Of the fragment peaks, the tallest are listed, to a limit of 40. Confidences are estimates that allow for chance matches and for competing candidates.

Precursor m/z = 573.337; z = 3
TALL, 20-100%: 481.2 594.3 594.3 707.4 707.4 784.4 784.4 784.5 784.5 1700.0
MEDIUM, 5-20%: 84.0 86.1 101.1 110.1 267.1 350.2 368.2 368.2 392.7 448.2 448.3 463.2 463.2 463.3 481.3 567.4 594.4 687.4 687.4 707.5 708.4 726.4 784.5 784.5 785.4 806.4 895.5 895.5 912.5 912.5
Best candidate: VKRPLLDPRFEGYK
Match probability: 90%
Modifications: none
Matched intensity: 24%
Cleavages seen: 3 of 13
Stretches of unproven order: V1-P4, D7-K14
Peak assignments: {"b5": 594.3, "b6": 707.4, "b4": 481.2, "b4-H2O": 463.2, "immonium L/I": 86.1, "p-H2O(3+)": 567.4, "y3-NH3": 350.2}

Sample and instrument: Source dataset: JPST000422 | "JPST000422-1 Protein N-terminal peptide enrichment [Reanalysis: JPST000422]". Experimental condition: run type: fraction series; organism: Homo sapiens; strain: HEK293T; material: cells; extract: TrypN digest, SCX salt gradient fractionation; fraction: SCX fraction 28. The proteins underwent trypsin digestion. For these measurements the instrument was Orbitrap Fusion Lumos. Expect fragment mass errors of up to 0.5 m/z.